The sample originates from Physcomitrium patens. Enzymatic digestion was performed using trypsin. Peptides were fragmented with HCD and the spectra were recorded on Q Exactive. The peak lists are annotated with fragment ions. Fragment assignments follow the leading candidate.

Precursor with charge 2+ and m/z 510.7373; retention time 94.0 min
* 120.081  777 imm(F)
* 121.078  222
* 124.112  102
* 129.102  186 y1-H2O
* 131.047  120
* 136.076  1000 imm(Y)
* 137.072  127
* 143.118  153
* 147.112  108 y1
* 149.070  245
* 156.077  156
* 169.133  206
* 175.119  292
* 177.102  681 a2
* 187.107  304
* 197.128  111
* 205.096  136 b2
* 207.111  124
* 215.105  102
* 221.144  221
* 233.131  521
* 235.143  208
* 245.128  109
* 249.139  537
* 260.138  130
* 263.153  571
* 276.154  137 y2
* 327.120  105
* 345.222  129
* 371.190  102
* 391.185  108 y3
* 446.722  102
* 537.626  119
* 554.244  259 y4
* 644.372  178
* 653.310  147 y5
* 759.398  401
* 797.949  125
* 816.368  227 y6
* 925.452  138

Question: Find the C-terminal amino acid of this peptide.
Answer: Lysine [K].

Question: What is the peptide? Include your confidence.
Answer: GFYVYDEK
Reliability: confident, 99%

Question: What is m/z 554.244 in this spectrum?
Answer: Ion y4 is the peak at m/z 554.244: the last 4 residues (YDEK), charge 1+.

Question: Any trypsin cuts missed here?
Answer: The peptide contains none.

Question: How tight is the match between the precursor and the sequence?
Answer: Expected m/z 510.7373; deviation 0.0 ppm.